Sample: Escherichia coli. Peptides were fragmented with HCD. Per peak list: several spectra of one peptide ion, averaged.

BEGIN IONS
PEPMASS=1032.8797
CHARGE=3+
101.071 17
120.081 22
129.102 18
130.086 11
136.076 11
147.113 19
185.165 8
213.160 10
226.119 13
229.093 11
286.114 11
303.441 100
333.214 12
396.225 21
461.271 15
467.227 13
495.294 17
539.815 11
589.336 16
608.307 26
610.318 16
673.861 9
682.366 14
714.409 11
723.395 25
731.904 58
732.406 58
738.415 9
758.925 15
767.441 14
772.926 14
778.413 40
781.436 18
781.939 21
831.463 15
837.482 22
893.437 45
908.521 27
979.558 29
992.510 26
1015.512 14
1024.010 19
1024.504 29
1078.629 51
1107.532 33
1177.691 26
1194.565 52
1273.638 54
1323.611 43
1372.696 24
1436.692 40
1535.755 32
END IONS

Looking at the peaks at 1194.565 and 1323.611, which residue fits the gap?
The gap comes to 129.046. The residue that fits is glutamate (E), residue mass 129.043.

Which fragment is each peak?
101.071 is imm(Q), 129.102 is y(1)-18, 130.086 is y(1)-17, 147.113 is y(1), 185.165 is internal VL-28, 213.160 is internal VL, 226.119 is internal PQ, 229.093 is internal NN, 286.114 is internal NNG, 333.214 is y(3), 396.225 is b(4), 461.271 is y(4), 495.294 is b(5), 539.815 is b(11)^2+, 608.307 is y(5), 610.318 is b(6), 714.409 is y(7)-64, 723.395 is b(15)-17^2+, 731.904 is b(15)^2+, 732.406 is b(15)^2+ 13C, 738.415 is b(7), 772.926 is b(16)-17^2+, 778.413 is y(7), 781.436 is b(16)^2+, 781.939 is b(16)^2+ 13C, 837.482 is b(8), 893.437 is y(8), 908.521 is b(9), 979.558 is b(10), 992.510 is y(9), 1078.629 is b(11), 1107.532 is y(10), 1177.691 is b(12), 1194.565 is y(11), 1323.611 is y(12), 1372.696 is y(13)-64, 1436.692 is y(13), 1535.755 is y(14)

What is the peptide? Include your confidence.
{"APQVVDKVAAVVNNGVVLESDVDGLM[Oxidation]QSVK": 0.99}

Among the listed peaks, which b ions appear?
b4, b5, b6, b7, b8, b9, b10, b11, b12, b15 and b16.